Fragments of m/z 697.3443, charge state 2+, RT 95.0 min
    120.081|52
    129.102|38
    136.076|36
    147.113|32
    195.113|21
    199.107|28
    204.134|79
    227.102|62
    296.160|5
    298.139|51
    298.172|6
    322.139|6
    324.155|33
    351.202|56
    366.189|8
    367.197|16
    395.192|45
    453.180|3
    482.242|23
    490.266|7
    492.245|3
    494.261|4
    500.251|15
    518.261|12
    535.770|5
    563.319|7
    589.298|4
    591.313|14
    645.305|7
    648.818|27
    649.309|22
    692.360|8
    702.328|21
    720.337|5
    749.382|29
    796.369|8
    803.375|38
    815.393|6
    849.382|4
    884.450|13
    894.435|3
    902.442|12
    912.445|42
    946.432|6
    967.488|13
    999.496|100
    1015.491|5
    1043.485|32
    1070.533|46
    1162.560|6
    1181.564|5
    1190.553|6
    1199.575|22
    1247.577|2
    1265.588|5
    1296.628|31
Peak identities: 120.081 is immonium F, 129.102 is y1-H2O, 136.076 is immonium Y, 147.113 is y1, 195.113 is b2, 199.107 is int PE-CO, 204.134 is y2, 227.102 is int PE, 296.160 is a3, 298.139 is int PEA, 322.139 is int TGY, 324.155 is b3, 351.202 is y3, 367.197 is a4, 395.192 is b4, 453.180 is int TGYM, 482.242 is y4, 492.245 is b5, 494.261 is int PEAPV, 500.251 is y9²⁺, 518.261 is int PVTGY, 535.770 is y10²⁺, 563.319 is a6, 591.313 is b6, 645.305 is y5, 648.818 is y12²⁺, 692.360 is b7, 702.328 is y6, 749.382 is b8, 803.375 is y7, 884.450 is a9, 894.435 is b9-H2O, 902.442 is y8, 912.445 is b9, 999.496 is y9, 1015.491 is a10, 1043.485 is b10, 1070.533 is y10, 1162.560 is a11, 1181.564 is y11-H2O, 1190.553 is b11, 1199.575 is y11, 1247.577 is b12, 1296.628 is y12
Top hit: PPEAPVTGYMFGK, secure
Modifications: none
Theoretical neutral mass: 1392.6748 Da
Precursor error: -0.5 ppm
Share of listed intensity explained: 92%
Cleavages seen: 12 of 12
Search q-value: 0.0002
Precursor neutral mass: 1392.674 Da
Cleavage: one end was not made by the enzyme
Stretches of unproven order: none

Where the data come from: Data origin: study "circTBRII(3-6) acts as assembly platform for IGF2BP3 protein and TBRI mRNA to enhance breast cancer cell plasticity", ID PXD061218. organism=Homo sapiens. Recorded for this sample: strain: MDA-MB-231; material: cell lysate; extract: RNA pull-down with biotinylated antisense probe, on-bead tryptic digest. For digestion, trypsin was used. The instrument was Orbitrap Exploris 480, and the fragmentation method was HCD.